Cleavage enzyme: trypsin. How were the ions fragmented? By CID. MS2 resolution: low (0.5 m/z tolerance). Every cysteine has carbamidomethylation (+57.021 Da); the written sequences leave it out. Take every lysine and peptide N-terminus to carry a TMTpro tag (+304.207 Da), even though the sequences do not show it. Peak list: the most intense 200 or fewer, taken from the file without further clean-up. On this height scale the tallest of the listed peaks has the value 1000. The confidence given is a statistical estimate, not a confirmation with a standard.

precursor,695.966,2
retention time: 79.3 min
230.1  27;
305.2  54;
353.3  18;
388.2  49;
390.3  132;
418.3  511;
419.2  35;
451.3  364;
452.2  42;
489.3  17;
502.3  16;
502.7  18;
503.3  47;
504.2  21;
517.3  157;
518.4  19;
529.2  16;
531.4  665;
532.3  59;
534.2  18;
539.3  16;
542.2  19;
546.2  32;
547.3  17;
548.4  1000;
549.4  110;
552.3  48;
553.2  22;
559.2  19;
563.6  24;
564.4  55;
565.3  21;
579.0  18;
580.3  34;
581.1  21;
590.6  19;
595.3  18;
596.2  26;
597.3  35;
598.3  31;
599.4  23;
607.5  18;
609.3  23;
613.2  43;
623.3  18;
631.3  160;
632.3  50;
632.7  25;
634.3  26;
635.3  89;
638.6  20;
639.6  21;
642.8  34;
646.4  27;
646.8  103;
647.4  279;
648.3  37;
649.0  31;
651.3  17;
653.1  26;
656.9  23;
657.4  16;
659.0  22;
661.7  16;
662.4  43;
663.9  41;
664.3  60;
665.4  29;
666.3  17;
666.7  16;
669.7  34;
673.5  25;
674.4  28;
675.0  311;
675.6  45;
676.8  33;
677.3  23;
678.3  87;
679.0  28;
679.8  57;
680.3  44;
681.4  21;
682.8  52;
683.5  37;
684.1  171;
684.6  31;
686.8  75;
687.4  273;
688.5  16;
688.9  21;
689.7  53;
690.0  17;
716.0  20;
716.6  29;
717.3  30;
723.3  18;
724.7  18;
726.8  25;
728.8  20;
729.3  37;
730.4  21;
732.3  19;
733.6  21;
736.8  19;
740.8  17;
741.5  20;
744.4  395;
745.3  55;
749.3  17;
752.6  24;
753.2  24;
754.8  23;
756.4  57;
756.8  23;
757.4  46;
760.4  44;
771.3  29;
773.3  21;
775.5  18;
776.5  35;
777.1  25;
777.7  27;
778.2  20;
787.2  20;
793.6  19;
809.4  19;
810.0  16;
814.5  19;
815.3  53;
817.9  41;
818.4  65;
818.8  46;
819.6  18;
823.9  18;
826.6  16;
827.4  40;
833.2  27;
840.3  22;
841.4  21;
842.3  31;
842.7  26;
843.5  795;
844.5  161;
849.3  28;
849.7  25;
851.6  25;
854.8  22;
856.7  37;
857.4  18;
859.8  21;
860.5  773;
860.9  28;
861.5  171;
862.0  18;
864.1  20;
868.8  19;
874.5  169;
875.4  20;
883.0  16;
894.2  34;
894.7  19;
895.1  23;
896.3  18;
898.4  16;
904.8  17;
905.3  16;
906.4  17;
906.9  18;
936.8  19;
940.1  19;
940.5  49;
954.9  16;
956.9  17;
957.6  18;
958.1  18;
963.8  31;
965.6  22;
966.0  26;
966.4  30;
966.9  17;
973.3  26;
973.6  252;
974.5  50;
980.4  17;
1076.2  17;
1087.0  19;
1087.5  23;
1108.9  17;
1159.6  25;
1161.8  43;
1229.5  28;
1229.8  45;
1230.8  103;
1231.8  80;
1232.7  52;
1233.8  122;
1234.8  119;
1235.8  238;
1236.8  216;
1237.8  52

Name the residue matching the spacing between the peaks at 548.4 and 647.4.
With a residue mass of 99.1, valine (V) matches the gap of 99.0.

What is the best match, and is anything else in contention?
LVNIVPK 0.99

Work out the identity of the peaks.
390.3  a1
418.3  b1
419.2  b1 13C
451.3  y1
452.2  y1 13C
517.3  b2
518.4  b2 13C
531.4  y2-NH3
532.3  y2-NH3 13C
548.4  y2
549.4  y2 13C
631.3  b3
632.3  b3 13C
647.4  y3
648.3  y3 13C
744.4  b4
745.3  b4 13C
843.5  b5
844.5  b5 13C
874.5  y5
875.4  y5 13C
973.6  y6
974.5  y6 13C

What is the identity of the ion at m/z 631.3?
The peak at m/z 631.3 is the ion b3, which here means the first 3 residues (LVN), charge 1+.